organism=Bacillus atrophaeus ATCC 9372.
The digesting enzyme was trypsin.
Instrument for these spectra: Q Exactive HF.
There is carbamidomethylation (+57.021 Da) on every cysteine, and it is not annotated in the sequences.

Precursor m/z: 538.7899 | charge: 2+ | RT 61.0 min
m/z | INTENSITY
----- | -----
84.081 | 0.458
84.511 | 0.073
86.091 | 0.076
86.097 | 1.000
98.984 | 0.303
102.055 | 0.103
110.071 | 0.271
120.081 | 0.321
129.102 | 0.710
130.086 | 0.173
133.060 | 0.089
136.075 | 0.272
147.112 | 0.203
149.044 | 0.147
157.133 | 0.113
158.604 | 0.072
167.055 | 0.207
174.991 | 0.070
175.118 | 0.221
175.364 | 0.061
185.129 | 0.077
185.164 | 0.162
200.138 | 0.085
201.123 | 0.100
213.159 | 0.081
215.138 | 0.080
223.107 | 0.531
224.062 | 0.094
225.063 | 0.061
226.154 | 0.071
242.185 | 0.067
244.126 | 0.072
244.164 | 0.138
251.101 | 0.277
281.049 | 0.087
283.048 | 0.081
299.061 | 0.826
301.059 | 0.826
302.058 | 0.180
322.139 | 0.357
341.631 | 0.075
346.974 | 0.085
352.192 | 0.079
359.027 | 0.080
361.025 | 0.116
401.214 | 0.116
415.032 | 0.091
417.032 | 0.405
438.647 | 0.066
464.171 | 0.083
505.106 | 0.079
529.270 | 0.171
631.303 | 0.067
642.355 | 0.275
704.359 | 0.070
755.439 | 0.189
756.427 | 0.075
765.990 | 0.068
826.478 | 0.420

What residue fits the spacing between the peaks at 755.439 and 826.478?
The difference is 71.039, which corresponds to alanine (A), residue mass 71.037.

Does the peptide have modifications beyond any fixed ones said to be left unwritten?
None.

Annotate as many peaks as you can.
175.12 y(1) +R | 401.21 y(3) +PE | 529.27 y(4) +Q | 642.36 y(5) +I | 755.44 y(6) +L | 826.48 y(7) +A | 251.10 b(2) +SY | 322.14 b(3) +A | 223.11 a(2) | 86.10 immonium L/I | 102.06 immonium E | 136.08 immonium Y

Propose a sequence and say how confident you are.
SYALIQPER
Probability: 99%

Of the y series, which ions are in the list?
y1, y3, y4, y5, y6 and y7.

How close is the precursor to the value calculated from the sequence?
With a calculated m/z of 538.7904, the error comes to -0.9 ppm.